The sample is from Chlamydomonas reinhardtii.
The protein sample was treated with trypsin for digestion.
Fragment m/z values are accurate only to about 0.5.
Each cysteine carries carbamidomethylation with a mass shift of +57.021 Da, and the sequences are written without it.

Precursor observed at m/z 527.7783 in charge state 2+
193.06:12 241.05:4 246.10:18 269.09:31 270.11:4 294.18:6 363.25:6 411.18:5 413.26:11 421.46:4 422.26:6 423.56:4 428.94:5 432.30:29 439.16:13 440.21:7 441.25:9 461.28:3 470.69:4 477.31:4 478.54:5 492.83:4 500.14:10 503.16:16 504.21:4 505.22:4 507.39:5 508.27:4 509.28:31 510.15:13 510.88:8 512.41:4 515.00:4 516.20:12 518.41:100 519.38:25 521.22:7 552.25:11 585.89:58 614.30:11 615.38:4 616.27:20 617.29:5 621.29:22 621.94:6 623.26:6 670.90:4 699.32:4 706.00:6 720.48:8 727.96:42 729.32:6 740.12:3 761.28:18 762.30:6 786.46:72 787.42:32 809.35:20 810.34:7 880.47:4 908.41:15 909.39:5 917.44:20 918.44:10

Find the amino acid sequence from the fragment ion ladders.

For precursor m/z 527.7783 and charge 2+: neutral mass 1053.542 Da.

y ladder, starting at 19.018 for water plus a proton, read from the C-terminus:
y2 246.10: +227.08 = a gap consistent with A + R, or K/Q + V, or L/I + N
y? 432.30: +186.20 = a gap consistent with W, or A + D, or E + G, or S + V
y? 503.16: +70.86 = A
y? 616.27: +113.11 = L/I
y? 729.32: +113.05 = L/I
y? 786.46: +57.14 = G
y? 917.44: +130.98 = M
The last y ion falls 137.11 short of MH+, which corresponds to H

b ladder, read from the N-terminal end, beginning with a proton (1.007):
b2 269.09: +268.08 = a gap consistent with H + M
b4 439.16: +170.07 = a gap consistent with A + V, or G + L/I
b5 552.25: +113.09 = L/I
b6 623.26: +71.01 = A
b? 809.35: +186.09 = a gap consistent with W, or A + D, or E + G, or S + V
b? 880.47: +71.12 = A
From the end of the b ladder to the whole peptide (MH+, less water): 156.07 = R

These steps get as far as HMGLLA<gap 186.09>AR, leaving the gaps open. Any L could be I.

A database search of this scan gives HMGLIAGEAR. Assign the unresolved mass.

186.09 = GE (calculated 186.064)
Its calculated mass is 1053.539 Da, and the precursor gives 1053.542.

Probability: 99%
Peak annotations:
m/z 518.41: precursor-H2O++
m/z 786.46: y8+
m/z 787.42: y8+ isotope
m/z 269.09: b2+
m/z 432.30: y4+
m/z 809.35: b8+
m/z 616.27: y6+
m/z 917.44: y9+
m/z 246.10: y2+
m/z 503.16: y5+
m/z 439.16: b4+
m/z 552.25: b5+
m/z 918.44: y9+ isotope
m/z 810.34: b8+ isotope
m/z 729.32: y7+
m/z 623.26: b6+
m/z 617.29: y6+ isotope
m/z 411.18: a4+
m/z 880.47: b9+
m/z 241.05: a2+
m/z 504.21: y5+ isotope